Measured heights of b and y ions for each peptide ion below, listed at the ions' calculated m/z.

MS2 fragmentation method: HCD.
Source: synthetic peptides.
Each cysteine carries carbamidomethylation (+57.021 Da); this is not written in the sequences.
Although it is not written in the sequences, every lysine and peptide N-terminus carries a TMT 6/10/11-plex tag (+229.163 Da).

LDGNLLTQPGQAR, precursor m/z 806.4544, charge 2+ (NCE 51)
* 1154.628 : 10 y11
* 870.479 : 10 y8
* 855.514 : 50 b6
* 757.395 : 20 y7
* 742.430 : 250 b5
* 656.347 : 20 y6
* 629.346 : 1000 b4
* 528.289 : 190 y5
* 515.303 : 270 b3
* 458.281 : 550 b2
* 431.236 : 30 y4
* 374.215 : 30 y3
* 343.254 : 240 b1
* 246.156 : 90 y2
* 175.119 : 470 y1

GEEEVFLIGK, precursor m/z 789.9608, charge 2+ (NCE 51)
* 920.456 : 70 b6
* 773.388 : 230 b5
* 674.319 : 1000 b4
* 659.465 : 20 y4
* 546.381 : 70 y3
* 545.277 : 570 b3
* 433.297 : 160 y2
* 416.234 : 400 b2
* 376.276 : 80 y1
* 287.192 : 200 b1

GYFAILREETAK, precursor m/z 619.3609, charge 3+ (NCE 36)
* 1308.715 : 50 b9
* 894.529 : 230 b6
* 806.446 : 600 y5
* 785.446 : 150 y11++
* 781.445 : 890 b5
* 740.904 : 90 b11++
* 705.385 : 40 b10++
* 703.914 : 220 y10++
* 677.403 : 360 y4
* 668.361 : 1000 b4
* 654.861 : 360 b9++
* 630.380 : 160 y9++
* 597.323 : 360 b3
* 594.861 : 60 y8++
* 590.340 : 160 b8++
* 548.361 : 690 y3
* 538.319 : 80 y7++
* 525.819 : 350 b7++
* 481.777 : 100 y6++
* 450.255 : 220 b2
* 447.313 : 470 y2
* 376.276 : 550 y1
* 287.192 : 180 b1

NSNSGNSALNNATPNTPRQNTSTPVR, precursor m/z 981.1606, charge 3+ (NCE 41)
* 1199.097 : 80 y23++
* 1074.538 : 190 b9
* 961.454 : 510 b8
* 934.472 : 120 y17++
* 902.469 : 180 y8
* 890.417 : 330 b7
* 820.429 : 210 y15++
* 803.385 : 280 b6
* 774.410 : 110 y7
* 734.387 : 130 y13++
* 689.342 : 220 b5
* 660.367 : 100 y6
* 632.320 : 180 b4
* 578.315 : 140 y10++
* 545.288 : 300 b3
* 431.245 : 230 b2
* 371.240 : 290 y3
* 344.213 : 410 b1
* 175.119 : 1000 y1

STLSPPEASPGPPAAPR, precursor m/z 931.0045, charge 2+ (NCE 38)
* 1544.807 : 90 y16
* 1443.759 : 120 y15
* 1330.675 : 370 y14
* 1253.657 : 50 b11
* 1243.643 : 950 y13
* 1146.590 : 330 y12
* 1099.583 : 130 b9
* 1049.537 : 80 y11
* 1012.551 : 90 b8
* 941.514 : 90 b7
* 920.495 : 340 y10
* 849.458 : 150 y9
* 762.426 : 400 y8
* 715.419 : 20 b5
* 665.373 : 50 y7
* 622.325 : 220 y13++
* 618.366 : 1000 b4
* 608.352 : 140 y6
* 573.799 : 30 y12++
* 531.334 : 690 b3
* 511.299 : 50 y5
* 418.250 : 660 b2
* 414.246 : 20 y4
* 343.209 : 80 y3
* 317.202 : 330 b1
* 272.172 : 130 y2
* 175.119 : 70 y1

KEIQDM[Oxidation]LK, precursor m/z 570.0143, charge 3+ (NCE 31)
* 1332.760 : 20 b7
* 1121.607 : 10 y7
* 1072.640 : 30 b5
* 992.565 : 30 y6
* 957.613 : 30 b4
* 879.481 : 70 y5
* 829.555 : 40 b3
* 751.422 : 80 y4
* 716.471 : 40 b2
* 666.883 : 60 b7++
* 636.395 : 200 y3
* 610.341 : 100 b6++
* 587.428 : 20 b1
* 536.824 : 1000 b5++
* 489.360 : 120 y2
* 479.310 : 290 b4++
* 415.281 : 300 b3++
* 376.276 : 170 y1
* 358.739 : 390 b2++
* 294.218 : 40 b1++

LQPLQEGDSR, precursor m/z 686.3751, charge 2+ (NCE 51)
* 901.437 : 20 y8
* 691.301 : 10 y6
* 681.450 : 30 b4
* 568.366 : 30 b3
* 563.242 : 20 y5
* 471.313 : 490 b2
* 434.199 : 60 y4
* 343.254 : 490 b1
* 262.151 : 1000 y2
* 175.119 : 370 y1